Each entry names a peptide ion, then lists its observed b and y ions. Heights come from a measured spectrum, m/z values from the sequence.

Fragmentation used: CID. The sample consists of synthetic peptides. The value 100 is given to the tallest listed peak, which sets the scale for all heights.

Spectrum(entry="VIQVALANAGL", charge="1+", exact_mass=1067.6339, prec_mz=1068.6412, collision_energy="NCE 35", masses=[511.324, 558.325, 624.408, 629.362, 695.445, 728.430, 809.488, 856.489, 880.525, 937.547], heights=[3, 2, 9, 2, 22, 2, 15, 2, 100, 25], ann=["b5", "y6", "b6", "y7", "b7", "y8", "b8", "y9", "b9", "b10"])

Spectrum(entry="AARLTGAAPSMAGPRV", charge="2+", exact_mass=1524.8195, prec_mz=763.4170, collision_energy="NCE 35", masses=[299.183, 371.240, 405.235, 407.716, 412.267, 428.262, 478.753, 499.299, 507.263, 513.314, 514.271, 549.790, 557.787, 570.336, 578.301, 614.329, 626.827, 630.339, 641.373, 692.380, 704.878, 712.410, 717.371, 727.898, 809.463, 814.424, 885.461, 896.495, 956.498, 1013.520, 1027.535, 1098.572, 1114.567, 1155.594, 1227.651, 1252.647], heights=[19, 3, 1, 2, 10, 10, 4, 8, 3, 6, 8, 1, 2, 5, 4, 4, 3, 10, 23, 32, 100, 51, 10, 7, 5, 86, 54, 10, 24, 74, 28, 50, 68, 35, 55, 4], ann=["b3", "y3", "b9²⁺", "y8²⁺", "b4", "y4", "y10²⁺", "y5", "y11²⁺", "b5", "b11²⁺", "b12²⁺", "y12²⁺", "b6", "b13²⁺", "y13²⁺", "b14²⁺", "y6", "b7", "y14²⁺", "b15²⁺", "b8", "y7", "y15²⁺", "b9", "y8", "y9", "b10", "y10", "y11", "b11", "b12", "y12", "b13", "y13", "b14"])

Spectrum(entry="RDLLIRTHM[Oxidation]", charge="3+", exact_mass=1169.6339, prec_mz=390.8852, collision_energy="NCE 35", masses=[166.053, 272.135, 384.248, 385.219, 434.772, 450.260, 498.303, 503.301, 673.345], heights=[18, 9, 5, 23, 7, 9, 7, 100, 2], ann=["y1", "b2", "b6²⁺", "b3", "b7²⁺", "y7²⁺", "b4", "b8²⁺", "y5"])

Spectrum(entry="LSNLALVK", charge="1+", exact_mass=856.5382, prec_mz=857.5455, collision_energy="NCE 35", masses=[246.181, 315.166, 359.265, 428.250, 430.302, 499.287, 543.386, 612.372, 657.429, 711.440, 744.461], heights=[1, 19, 36, 14, 30, 76, 16, 100, 22, 86, 8], ann=["y2", "b3", "y3", "b4", "y4", "b5", "y5", "b6", "y6", "b7", "y7"])